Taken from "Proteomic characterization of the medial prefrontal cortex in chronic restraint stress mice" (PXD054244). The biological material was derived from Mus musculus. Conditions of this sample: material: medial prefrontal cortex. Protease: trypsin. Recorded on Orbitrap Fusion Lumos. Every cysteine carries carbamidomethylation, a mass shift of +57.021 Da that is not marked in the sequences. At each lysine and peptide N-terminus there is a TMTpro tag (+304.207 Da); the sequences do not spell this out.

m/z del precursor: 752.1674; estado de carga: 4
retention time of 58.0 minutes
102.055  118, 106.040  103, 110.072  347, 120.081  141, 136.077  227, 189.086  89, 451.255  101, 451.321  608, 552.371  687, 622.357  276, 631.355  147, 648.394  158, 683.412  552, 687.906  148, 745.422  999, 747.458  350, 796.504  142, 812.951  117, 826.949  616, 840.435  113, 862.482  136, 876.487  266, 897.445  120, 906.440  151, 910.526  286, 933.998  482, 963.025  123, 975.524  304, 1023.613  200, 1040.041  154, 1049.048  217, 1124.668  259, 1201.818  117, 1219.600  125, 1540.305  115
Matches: {"ETLVYLTHLDYVDTEIIMTK": 0.99}
Modified residues: only the fixed ones; Chemical formula: C125[13C]14H223N25[15N]4O41S; Bonds covered: 16 of 19; Protein's organism: Mus musculus; Measured neutral mass: 3004.640 Da; Stretches of unproven order: E1-L3, T14-E15
Peak assignments: {"y(1)": 451.321, "y(2)": 552.371, "y(3)": 683.412, "y(4)": 796.504, "b(3)": 648.394, "b(4)": 747.458, "b(5)": 910.526, "b(6)": 1023.613, "b(7)": 1124.668, "b(8)++": 631.355, "b(9)++": 687.906, "b(10)++": 745.422, "b(11)++": 826.949, "b(12)++": 876.487, "b(13)++": 933.998, "b(15)++": 1049.048, "b(8)-H2O++": 622.357, "b(14)-H2O++": 975.524, "b(15)-H2O++": 1040.041, "imm E": 102.055, "imm H": 110.072, "imm Y": 136.077}